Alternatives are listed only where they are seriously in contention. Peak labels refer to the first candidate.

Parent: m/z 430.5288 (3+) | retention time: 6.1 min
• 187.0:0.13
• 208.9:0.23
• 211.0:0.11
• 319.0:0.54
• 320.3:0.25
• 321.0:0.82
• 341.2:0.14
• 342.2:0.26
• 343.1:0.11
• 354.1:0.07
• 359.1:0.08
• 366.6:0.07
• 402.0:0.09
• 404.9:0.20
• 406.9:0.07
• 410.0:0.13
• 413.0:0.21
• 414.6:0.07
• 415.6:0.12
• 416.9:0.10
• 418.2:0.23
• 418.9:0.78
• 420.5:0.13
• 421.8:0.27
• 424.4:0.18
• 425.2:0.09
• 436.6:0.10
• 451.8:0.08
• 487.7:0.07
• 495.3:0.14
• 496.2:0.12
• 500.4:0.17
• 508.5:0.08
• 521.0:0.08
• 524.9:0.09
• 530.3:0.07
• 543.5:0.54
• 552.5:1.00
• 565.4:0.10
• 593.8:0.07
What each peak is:
y5: 565.4
y8 2+: 451.8
y9 2+: 495.3
y10 2+: 552.5
b2: 187.0
y4-H2O: 418.2
y10-H2O 2+: 543.5
b8-H2O 2+: 418.9
Shortlist:
- DANSHLSESSSR (very strong, 99%)
Precursor mass error: +0.2 ppm | Intensity explained: 36% | Bond coverage: 4 of 11 | Protein: Cysteine--tRNA ligase (cysS, A0A4P9C7G6) | Protein positions: 377-388 | Organism: Eubacterium maltosivorans | Observed mass: 1288.565 Da

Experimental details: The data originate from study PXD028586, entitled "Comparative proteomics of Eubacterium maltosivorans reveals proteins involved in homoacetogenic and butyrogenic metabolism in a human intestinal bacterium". Sample species: Eubacterium maltosivorans. Eubacterium maltosivorans, a human intestinal acetogen, was grown on lactate plus acetate, on H2/CO2, or on glucose to find proteins involved in lactate use and in the Wood-Ljungdahl pathway. Cell proteomes from each growth condition (three biological replicates each) were compared. Conditions of this sample: material: cells; time: late exponential phase. Digestion: trypsin. How were the spectra acquired? On LTQ Orbitrap, using CID. Fragments were measured at unit resolution, so match them within 0.5 m/z.